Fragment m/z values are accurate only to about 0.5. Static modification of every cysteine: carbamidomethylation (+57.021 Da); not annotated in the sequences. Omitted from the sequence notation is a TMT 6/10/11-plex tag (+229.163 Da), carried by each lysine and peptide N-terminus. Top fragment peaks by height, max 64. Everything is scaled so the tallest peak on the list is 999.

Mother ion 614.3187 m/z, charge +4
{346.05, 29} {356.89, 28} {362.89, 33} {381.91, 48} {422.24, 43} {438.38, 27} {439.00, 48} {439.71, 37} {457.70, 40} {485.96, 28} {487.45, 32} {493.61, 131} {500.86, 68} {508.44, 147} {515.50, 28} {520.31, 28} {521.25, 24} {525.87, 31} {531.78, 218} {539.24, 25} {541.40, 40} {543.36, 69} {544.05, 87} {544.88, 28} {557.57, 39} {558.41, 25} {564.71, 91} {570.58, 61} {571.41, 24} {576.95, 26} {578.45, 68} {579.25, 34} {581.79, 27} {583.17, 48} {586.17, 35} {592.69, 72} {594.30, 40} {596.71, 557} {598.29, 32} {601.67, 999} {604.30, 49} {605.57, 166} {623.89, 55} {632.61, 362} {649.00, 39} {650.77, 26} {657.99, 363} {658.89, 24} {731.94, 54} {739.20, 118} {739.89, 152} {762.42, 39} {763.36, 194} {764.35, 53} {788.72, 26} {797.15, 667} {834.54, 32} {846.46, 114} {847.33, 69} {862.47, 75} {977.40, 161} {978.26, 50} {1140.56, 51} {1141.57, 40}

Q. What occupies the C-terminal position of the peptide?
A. The residue is arginine (R).

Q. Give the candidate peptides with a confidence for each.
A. ICEMVDYIDATAKSHSR
Confidence in the match: 0.99

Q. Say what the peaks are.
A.
508.44,y(7)(2+)
544.05,y(8)(2+)
601.67,y(9)(2+)
657.99,y(10)(2+)
739.89,y(11)(2+)
493.61,y(11)(3+)
797.15,y(12)(2+)
531.78,y(12)(3+)
846.46,y(13)(2+)
564.71,y(13)(3+)
632.61,b(3)
763.36,b(4)
862.47,b(5)
977.40,b(6)
604.30,a(3)
764.35,b(4) 13C
978.26,b(6) 13C

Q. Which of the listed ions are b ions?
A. b3, b4, b5 and b6.

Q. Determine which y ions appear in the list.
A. y7, y8, y9, y10, y11, y12 and y13.

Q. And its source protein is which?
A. ATP-dependent 6-phosphofructokinase subunit alpha (PFK1, P16861), residues 375 to 391.

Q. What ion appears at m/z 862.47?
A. The ion b(5) gives the peak at m/z 862.47; it corresponds to the first 5 residues (ICEMV), charge 1+.